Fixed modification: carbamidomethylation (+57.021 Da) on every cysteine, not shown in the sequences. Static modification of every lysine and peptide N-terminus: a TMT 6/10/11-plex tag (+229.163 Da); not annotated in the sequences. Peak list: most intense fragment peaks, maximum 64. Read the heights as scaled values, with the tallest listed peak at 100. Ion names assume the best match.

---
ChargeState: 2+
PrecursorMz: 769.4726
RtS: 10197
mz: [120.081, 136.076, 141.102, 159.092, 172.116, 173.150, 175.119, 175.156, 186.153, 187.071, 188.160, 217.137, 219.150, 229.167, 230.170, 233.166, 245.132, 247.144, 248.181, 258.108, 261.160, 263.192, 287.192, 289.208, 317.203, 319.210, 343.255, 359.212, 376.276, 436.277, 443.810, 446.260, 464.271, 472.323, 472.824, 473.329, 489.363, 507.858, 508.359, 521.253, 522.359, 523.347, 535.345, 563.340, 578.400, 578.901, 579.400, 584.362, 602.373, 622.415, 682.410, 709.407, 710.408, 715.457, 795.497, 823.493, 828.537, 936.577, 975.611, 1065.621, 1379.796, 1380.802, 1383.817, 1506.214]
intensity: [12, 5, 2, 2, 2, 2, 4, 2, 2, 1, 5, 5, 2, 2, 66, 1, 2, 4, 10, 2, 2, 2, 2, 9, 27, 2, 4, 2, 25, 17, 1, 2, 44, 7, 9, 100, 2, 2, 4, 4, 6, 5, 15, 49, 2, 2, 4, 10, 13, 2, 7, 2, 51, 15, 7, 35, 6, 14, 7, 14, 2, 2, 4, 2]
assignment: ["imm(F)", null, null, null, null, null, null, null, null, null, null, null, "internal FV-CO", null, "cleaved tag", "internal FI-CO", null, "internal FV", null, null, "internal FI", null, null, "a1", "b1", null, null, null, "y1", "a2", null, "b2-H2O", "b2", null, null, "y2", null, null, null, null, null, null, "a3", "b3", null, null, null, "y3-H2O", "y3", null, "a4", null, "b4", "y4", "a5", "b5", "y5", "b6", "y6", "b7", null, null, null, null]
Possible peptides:
#1 SFVFILEPK, secure
Matched intensity: 82% | Bonds covered: 8 of 8 | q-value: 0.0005 | Organism: Homo sapiens | Neutral mass: 1536.931 Da

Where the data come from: The sample was sourced from Homo sapiens. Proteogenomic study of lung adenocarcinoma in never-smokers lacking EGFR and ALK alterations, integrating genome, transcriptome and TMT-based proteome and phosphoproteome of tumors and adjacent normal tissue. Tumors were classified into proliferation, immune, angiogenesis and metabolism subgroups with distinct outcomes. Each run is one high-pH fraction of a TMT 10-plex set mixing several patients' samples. Recorded for this sample: material: lung tissue; clinical group: never-smoker lung adenocarcinoma without EGFR or ALK alteration; extract: tryptic peptides, high-pH reversed-phase fraction, global proteome; fraction: 2. The digestion used trypsin. The measurements used Q Exactive as the mass spectrometer and HCD for fragmentation.